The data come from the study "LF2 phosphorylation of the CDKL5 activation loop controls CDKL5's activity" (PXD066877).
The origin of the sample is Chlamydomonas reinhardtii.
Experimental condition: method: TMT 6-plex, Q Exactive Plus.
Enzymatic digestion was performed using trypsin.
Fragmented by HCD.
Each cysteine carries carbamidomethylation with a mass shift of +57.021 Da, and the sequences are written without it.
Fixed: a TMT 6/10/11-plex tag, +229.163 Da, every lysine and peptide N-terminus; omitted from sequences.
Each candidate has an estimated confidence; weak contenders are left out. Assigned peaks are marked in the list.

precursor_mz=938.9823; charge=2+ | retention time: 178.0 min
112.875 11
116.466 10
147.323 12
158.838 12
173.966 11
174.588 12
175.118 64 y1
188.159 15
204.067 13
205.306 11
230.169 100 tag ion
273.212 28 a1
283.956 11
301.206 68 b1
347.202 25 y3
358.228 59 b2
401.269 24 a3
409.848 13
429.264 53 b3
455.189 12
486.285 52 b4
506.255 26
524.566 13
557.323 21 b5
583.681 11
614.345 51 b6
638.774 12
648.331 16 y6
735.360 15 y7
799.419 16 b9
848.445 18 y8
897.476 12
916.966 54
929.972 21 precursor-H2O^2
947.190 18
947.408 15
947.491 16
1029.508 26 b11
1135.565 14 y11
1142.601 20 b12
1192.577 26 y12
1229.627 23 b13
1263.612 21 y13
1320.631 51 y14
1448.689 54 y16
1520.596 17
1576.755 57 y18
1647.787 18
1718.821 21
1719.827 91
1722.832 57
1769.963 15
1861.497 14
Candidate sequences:
  AGAGAGAGGTELSATETAR | very high, 99%
Mods: only the fixed ones
Explained intensity: 62%